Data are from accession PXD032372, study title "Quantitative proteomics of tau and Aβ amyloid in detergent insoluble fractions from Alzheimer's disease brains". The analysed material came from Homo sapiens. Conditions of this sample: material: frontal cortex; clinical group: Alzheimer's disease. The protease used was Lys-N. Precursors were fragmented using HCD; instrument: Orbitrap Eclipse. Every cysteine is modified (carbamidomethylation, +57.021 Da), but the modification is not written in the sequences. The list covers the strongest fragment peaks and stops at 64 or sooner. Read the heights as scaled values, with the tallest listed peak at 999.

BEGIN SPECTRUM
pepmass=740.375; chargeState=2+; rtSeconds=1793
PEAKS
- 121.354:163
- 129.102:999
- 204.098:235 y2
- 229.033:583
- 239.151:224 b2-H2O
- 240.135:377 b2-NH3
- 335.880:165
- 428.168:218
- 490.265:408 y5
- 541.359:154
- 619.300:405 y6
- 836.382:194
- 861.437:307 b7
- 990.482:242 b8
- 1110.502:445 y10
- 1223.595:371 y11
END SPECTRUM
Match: KQINDYVEKGTQG, 90%
Modified residues: none; Elemental formula: C63H102N18O23; Calculated monoisotopic mass: 1478.7365 Da; Explained intensity: 55%; Backbone bonds with an ion: 5 of 12; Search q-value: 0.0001; Taxon: Homo sapiens; Precursor neutral mass: 1478.735 Da; Residues the ladder does not order: K1-Q2, N4-V7, K9-T11, Q12-G13